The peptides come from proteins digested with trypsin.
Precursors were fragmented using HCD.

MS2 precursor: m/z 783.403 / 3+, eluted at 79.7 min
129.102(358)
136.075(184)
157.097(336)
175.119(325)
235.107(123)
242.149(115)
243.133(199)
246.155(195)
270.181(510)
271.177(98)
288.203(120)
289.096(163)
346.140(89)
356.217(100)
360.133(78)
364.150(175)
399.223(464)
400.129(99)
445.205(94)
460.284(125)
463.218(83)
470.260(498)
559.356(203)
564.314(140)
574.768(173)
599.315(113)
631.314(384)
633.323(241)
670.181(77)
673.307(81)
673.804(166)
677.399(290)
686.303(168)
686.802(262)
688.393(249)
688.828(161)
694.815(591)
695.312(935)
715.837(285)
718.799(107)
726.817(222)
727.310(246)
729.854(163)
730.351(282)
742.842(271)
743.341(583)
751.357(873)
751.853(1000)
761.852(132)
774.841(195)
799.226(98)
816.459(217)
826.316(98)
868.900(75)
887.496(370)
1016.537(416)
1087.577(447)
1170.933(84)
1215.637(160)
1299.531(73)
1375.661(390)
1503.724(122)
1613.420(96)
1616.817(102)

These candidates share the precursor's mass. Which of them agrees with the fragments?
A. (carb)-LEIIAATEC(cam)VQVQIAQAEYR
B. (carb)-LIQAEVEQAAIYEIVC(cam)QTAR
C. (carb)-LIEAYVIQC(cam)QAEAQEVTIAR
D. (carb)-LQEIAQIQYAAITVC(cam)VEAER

C
Matched b and y ions: 3 for A, 4 for B, 18 for C and 2 for D.

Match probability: 0.99
Ions assigned:
175.119: y1
246.155: y2
460.284: y4
559.356: y5
688.393: y6
816.459: y7
887.496: y8
1016.537: y9
1087.577: y10
1215.637: y11
1375.661: y12
1503.724: y13
1616.817: y14
157.097: b1
270.181: b2
399.223: b3
470.260: b4
633.323: b5
271.177: y5-H2O(2+)
599.315: y11-H2O(2+)
129.102: a1
346.140: EAY-H2O internal
360.133: C(cam)QA internal
364.150: EAY internal
463.218: EAYV internal
136.075: Y immonium